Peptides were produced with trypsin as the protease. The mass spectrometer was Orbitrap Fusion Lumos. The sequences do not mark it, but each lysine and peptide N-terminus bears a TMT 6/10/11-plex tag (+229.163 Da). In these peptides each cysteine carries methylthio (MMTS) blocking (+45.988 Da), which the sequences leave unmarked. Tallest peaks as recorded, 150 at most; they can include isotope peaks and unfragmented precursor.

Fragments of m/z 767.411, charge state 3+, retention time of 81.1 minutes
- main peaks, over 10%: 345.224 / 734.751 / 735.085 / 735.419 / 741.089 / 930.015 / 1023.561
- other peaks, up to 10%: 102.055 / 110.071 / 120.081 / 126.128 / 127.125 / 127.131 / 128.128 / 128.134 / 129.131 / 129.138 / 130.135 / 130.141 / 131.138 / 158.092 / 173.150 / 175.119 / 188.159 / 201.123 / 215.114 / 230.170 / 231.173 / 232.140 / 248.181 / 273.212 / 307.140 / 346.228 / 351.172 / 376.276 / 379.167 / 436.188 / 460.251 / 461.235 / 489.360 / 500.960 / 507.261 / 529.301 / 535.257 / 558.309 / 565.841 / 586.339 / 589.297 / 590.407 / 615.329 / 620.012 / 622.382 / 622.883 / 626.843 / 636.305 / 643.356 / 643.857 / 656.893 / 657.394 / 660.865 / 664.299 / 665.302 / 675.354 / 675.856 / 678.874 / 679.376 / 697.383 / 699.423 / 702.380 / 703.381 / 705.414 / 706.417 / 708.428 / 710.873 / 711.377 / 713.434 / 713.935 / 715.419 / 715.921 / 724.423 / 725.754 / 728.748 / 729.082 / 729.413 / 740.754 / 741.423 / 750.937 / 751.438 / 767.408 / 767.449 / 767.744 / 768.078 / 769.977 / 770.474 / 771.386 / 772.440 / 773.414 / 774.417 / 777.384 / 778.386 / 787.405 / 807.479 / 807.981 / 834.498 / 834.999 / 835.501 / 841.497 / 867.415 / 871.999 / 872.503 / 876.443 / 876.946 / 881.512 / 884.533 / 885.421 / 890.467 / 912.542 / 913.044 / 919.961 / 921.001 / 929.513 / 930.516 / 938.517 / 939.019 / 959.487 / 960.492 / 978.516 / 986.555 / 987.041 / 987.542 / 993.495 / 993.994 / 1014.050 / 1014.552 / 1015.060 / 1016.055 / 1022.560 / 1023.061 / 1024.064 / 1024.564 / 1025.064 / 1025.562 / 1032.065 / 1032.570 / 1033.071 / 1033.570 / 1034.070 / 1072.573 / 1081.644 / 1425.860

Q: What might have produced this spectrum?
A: {"CGVEIIS[Phospho]LKALEDLGR": "99%"}

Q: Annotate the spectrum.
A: 102.055 immonium E | 126.128 tag reporter | 127.125 tag reporter | 127.131 tag reporter | 128.128 tag reporter | 128.134 tag reporter | 129.131 tag reporter | 129.138 tag reporter | 130.135 tag reporter | 130.141 tag reporter | 131.138 tag reporter | 158.092 y1-17 | 175.119 y1 | 215.114 y2-17 | 230.170 cleaved tag | 231.173 cleaved tag iso1 | 232.140 y2 | 345.224 y3 | 346.228 y3 iso1 | 351.172 a1 | 379.167 b1 | 436.188 b2 | 460.251 y4 | 507.261 a3 | 535.257 b3 | 565.841 y8^2+ | 589.297 y5 | 622.382 y9^2+ | 622.883 y9^2+ iso1 | 636.305 a4 | 656.893 y10-98^2+ | 657.394 y10-98^2+ iso1 | 664.299 b4 | 665.302 b4 iso1 | 702.380 y6 | 703.381 y6 iso1 | 713.434 y11-98^2+ | 713.935 y11-98^2+ iso1 | 715.419 b9-98^2+ | 715.921 b9-98^2+ iso1 | 734.751 prec-98^3+ | 750.937 b10-98^2+ | 751.438 b10-98^2+ iso1 | 767.408 prec^3+ | 769.977 y12-98^2+ | 770.474 y12-98^2+ iso1 | 773.414 y7 | 774.417 y7 iso1 | 777.384 b5 | 778.386 b5 iso1 | 807.479 b11-98^2+ | 807.981 b11-98^2+ iso1 | 834.498 y13-98^2+ | 834.999 y13-98^2+ iso1 | 835.501 y13-98^2+ iso2 | 871.999 b12-98^2+ | 872.503 b12-98^2+ iso1 | 890.467 b6 | 912.542 y15-98^2+ | 913.044 y15-98^2+ iso1 | 929.513 b13-98^2+ | 930.015 b13-98^2+ iso1 | 930.516 b13-98^2+ iso2 | 959.487 b7-98 | 960.492 b7-98 iso1 | 1072.573 b8-98 | 1425.860 y11-98

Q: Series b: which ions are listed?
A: b1, b2, b3, b4, b5 and b6.